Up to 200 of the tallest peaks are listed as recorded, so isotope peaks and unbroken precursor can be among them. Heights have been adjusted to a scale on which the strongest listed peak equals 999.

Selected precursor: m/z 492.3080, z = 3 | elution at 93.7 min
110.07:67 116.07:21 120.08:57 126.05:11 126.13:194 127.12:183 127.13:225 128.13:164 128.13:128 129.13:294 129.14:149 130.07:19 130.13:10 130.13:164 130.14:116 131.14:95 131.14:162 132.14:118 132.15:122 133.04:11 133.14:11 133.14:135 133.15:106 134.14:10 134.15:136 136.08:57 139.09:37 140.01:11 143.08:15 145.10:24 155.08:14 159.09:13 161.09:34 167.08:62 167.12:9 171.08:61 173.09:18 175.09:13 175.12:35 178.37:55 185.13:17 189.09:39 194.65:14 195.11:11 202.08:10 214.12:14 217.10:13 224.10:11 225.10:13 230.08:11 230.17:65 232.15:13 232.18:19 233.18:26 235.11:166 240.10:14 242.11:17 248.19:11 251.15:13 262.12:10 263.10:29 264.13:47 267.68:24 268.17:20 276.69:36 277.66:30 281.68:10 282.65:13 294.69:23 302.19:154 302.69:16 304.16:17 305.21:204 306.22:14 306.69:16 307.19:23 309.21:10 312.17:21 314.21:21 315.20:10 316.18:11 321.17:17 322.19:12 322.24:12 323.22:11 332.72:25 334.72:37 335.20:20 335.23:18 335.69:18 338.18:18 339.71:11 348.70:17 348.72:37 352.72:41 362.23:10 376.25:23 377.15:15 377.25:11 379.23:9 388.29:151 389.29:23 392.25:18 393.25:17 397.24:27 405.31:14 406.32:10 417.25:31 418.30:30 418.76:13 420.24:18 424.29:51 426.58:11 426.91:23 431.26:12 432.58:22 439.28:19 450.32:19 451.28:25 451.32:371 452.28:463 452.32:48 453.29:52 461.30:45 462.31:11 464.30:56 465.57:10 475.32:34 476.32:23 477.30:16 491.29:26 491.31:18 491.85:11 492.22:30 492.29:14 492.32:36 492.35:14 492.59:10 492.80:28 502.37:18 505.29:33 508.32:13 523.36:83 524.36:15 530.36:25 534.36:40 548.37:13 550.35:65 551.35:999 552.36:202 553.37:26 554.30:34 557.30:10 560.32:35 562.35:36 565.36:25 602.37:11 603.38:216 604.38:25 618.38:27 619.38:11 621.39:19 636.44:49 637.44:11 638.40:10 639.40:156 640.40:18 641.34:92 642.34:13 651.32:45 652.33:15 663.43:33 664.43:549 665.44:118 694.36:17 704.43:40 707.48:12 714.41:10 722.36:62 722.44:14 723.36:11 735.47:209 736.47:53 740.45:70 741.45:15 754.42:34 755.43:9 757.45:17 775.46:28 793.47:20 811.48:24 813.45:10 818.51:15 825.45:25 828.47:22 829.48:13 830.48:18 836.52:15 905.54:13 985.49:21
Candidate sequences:
1) (tmtpro)-FVIATSTK(tmtpro) 0.99
Mods: a TMTpro tag on the N-terminus and a TMTpro tag on K8
Elemental formula: C56[13C]14H117N11[15N]4O18
Calculated mass: 1473.9052 Da
Mass error: -2.1 ppm
Share of listed intensity explained: 65%
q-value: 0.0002
Protein: Large ribosomal subunit protein eL6 (Rpl6, P47911)
Residues: 201-208
Neutral mass: 1473.902 Da
Annotation: imm F (120.08), tag reporter (126.13), tag reporter (127.12), tag reporter (127.13), tag reporter (128.13), tag reporter (128.13), tag reporter (129.13), tag reporter (129.14), tag reporter (130.13), tag reporter (130.13), tag reporter (130.14), tag reporter (131.14), tag reporter (131.14), tag reporter (132.14), tag reporter (132.15), tag reporter (133.14), tag reporter (133.14), tag reporter (133.15), tag reporter (134.14), tag reporter (134.15), int AT-CO (145.10), int AT-H2O (155.08), int TS-CO (161.09), int TS-H2O (171.08), int AT (173.09), int IA (185.13), int TS (189.09), y2-H2O²⁺ (267.68), y2²⁺ (276.69), cleaved tag (305.21), cleaved tag 13C (306.22), y5-H2O²⁺ (397.24), a1 (424.29), y1 (451.32), b1 (452.28), y1 13C (452.32), b1 13C (453.29), a2 (523.36), a2 13C (524.36), y2-H2O (534.36), b2 (551.35), y2 (552.36), y2 13C (553.37), y3-H2O (621.39), a3 (636.44), a3 13C (637.44), y3 (639.40), y3 13C (640.40), b3 (664.43), b3 13C (665.44), a4 (707.48), y4-H2O (722.44), b4 (735.47), b4 13C (736.47), y4 (740.45), y4 13C (741.45), y5-H2O (793.47), y5 (811.48), b5-H2O (818.51), b5 (836.52), b6-H2O (905.54)
Looks chimeric with: (tmtpro)-WC(cam)ALSHLER, charge 3, m/z 492.60; its peaks: y1 (175.12), y2 (304.16), y3 (417.25), y4 (554.30), y5 (641.34), b2 (651.32), b3 (722.36), y6 (754.42), y7 (825.45), y8 (985.49)

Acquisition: The sample analysed here came from Mus musculus. The protease used was trypsin. Measured on Orbitrap Fusion Lumos (HCD).